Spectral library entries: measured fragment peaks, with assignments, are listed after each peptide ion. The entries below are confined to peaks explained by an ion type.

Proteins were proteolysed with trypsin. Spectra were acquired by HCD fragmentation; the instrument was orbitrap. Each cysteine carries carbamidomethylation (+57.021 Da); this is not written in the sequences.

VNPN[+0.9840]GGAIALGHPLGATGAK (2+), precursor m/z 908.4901
129.1024		14 <y1-H2O>
147.1126		8 <y1>
214.1190		11 <b2>
242.1512		5 <int(GAI)>
504.2707		4 <y6>
511.2517		7 <int(PN[+0.9840]GGAI)>
603.3545		13 <y13++>
695.8928		13 <y16++>
714.4180		19 <y8>
724.3735		4 <b8>
753.3945		6 <y17++>
778.3713		4 <b9-NH3>
792.9234		4 <y18-H2O++>
793.4324		5 <y18-NH3++>
801.9331		100 <y18++>
850.4287		17 <y19-NH3++>
858.9421		5 <y19++>
1021.5797		10 <y11>
1092.6318		15 <y12>
1205.6975		5 <y13>
1390.7676		6 <y16>
1505.8010		5 <y17>
Estimated confidence: high, 99%

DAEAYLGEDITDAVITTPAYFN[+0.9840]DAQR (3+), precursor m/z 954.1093
136.0754		13 <Imm-Y>
159.0762		16 <a2>
169.0967		33 <int(PA)>
175.1185		12 <y1>
187.0714		39 <b2>
316.1142		49 <b3>
374.2148		16 <y3>
387.1490		51 <b4>
489.2400		49 <y4>
541.7511		13 <y9++>
550.2122		13 <b5>
604.2680		12 <y5>
663.2977		11 <b6>
751.3293		13 <y6>
914.4030		15 <y7>
1082.4888		100 <y9>
1183.5214		12 <y10>
Estimated confidence: high, 98%